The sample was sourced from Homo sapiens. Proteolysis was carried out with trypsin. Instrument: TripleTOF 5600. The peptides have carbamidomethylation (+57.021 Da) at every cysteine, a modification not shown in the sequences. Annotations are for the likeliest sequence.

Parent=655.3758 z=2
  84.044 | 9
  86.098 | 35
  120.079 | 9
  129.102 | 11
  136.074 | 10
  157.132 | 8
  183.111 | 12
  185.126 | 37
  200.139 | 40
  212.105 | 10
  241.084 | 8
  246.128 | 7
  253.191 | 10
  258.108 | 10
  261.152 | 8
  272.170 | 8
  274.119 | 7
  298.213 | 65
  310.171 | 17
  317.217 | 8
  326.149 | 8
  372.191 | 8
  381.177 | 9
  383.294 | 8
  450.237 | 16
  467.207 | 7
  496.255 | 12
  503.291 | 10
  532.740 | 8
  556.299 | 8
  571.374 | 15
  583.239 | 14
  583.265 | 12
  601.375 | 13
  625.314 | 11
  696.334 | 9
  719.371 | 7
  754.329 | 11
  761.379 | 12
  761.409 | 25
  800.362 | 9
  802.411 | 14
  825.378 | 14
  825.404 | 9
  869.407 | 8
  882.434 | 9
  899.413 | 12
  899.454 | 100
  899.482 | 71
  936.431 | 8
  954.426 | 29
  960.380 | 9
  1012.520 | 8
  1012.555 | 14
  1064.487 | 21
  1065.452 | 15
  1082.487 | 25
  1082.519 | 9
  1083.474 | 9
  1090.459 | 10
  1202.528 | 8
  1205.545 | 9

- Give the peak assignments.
  imm(L/I) = 86.098 | y1-H2O = 129.102 | a2 = 157.132 | b2 = 185.126 | int AAD = 258.108 | b3 = 298.213 | y3 = 317.217 | int PNN = 326.149 | y9^2 = 450.237 | y5 = 503.291 | y6-H2O = 556.299 | y8 = 802.411 | y9-NH3 = 882.434 | y9 = 899.454 | y10 = 1012.555

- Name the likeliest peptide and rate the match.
  IALLPNNAADLGK - 0.99

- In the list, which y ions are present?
  y3, y5, y8, y9 and y10.

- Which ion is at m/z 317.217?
  m/z: 317.217 | Ion: y3 | Description: the last 3 residues (LGK), charge 1+

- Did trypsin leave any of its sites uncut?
  Missed cleavages: none.